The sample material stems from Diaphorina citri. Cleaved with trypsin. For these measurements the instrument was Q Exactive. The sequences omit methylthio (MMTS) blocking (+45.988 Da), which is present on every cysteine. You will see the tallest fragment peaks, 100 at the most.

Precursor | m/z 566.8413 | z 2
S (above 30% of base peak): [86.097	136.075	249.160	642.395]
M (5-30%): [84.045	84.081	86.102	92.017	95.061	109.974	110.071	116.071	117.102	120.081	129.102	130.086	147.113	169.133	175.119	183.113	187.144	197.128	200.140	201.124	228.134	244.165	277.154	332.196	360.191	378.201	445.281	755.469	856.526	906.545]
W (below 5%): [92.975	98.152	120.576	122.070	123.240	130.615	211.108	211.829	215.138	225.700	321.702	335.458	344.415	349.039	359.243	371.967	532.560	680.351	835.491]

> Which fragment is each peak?
y1 +R 175.119, y3 +AL 359.243, y6 +PVS 642.395, y6++ 321.702, y7 +I 755.469, y8 +T 856.526, b2 +IY 277.154, b3 +T 378.201, b3-H2O 360.191, a2 249.160, int. PV-CO 169.133, int. TI-CO 187.144, int. PV 197.128, int. TI 215.138, immonium L/I 86.097, immonium Y 136.075

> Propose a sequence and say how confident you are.
IYTIPVSALR (near certain, 99%)